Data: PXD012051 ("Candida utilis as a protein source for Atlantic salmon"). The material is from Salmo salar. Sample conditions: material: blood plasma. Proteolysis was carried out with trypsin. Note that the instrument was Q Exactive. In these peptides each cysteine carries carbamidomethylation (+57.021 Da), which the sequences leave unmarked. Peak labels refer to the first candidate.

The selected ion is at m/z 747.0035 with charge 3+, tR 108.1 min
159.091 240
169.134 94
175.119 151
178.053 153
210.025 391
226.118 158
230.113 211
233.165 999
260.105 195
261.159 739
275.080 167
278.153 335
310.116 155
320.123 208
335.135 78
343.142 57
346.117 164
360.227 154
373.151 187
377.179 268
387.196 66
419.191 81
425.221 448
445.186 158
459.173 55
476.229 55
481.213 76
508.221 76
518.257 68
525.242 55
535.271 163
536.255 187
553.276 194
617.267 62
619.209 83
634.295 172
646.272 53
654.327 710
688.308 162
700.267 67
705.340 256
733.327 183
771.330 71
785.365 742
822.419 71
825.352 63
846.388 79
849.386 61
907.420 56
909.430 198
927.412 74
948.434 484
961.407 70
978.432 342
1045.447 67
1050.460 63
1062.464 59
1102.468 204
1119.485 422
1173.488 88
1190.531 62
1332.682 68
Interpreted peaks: 278.153 [y2 +MK], 425.221 [y3 +F], 553.276 [y4 +Q], 654.327 [y5 +T], 785.365 [y6 +M], 948.434 [y7 +Y], 1062.464 [y8 +N], 1119.485 [y9 +G], 1190.531 [y10 +A], 261.159 [b2 +FI], 360.227 [b3 +V], 634.295 [b5 +CN], 705.340 [b6 +A], 978.432 [b9 +GTD], 535.271 [y4-H2O], 536.255 [y4-NH3], 1045.447 [y8-NH3], 1102.468 [y9-NH3], 617.267 [b5-NH3], 688.308 [b6-NH3], 846.388 [b8-NH3], 961.407 [b9-NH3], 233.165 [a2], 230.113 [TQ internal], 260.105 [VC internal], 275.080 [CN internal], 335.135 [GNY internal], 346.117 [CNA internal], 377.179 [TQF internal], 445.186 [VCNA internal], 508.221 [MTQF internal]
Best hit: FIVCNAGTDAAGNYMTQFMK (prob. 99%)
Modified residues: only the fixed ones | Share of listed intensity explained: 71% | Cleavages seen: 14 of 19 | Species: Salmo salar